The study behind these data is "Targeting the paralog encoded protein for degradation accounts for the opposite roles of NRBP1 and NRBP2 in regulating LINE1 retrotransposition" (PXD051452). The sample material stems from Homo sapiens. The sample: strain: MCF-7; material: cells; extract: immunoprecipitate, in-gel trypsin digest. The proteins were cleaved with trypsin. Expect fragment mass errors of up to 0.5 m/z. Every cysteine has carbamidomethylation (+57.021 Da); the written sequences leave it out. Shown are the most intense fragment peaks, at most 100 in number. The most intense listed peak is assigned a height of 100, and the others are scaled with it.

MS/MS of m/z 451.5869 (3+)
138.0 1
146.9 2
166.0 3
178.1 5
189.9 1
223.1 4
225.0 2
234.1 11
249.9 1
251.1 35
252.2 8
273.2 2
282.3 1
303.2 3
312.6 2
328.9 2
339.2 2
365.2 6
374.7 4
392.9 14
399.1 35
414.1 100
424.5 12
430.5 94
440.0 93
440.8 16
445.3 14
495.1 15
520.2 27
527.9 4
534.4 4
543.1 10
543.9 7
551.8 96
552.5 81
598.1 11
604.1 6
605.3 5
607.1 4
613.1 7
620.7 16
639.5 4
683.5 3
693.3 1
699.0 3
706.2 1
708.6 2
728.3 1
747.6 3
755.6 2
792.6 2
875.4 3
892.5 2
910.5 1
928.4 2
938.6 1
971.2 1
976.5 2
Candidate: LHNINRPLTM(+15.99)K
Confidence: almost certain, 98%
Molecular formula: C58H101N19O16S | Monoisotopic mass: 1351.7394 Da | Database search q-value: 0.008 | Protein match: Trans-acting T-cell-specific transcription factor GATA-3 (GATA3, P23771) | Location: 347-357 | Species: Homo sapiens | Neutral mass: 1351.739 Da | Stretches of unproven order: N5-R6, P7-M10
Explained peaks:
y1: 146.9
y5^2: 303.2
y7: 875.4
y8^2: 495.1
y9^2: 551.8
y10^2: 620.7
y10^3: 414.1
b2: 251.1
b3: 365.2
b6^2: 374.7
b10^2: 604.1
b2-NH3: 234.1
a2: 223.1
y9-H2O^2 or y9-NH3^2: 543.1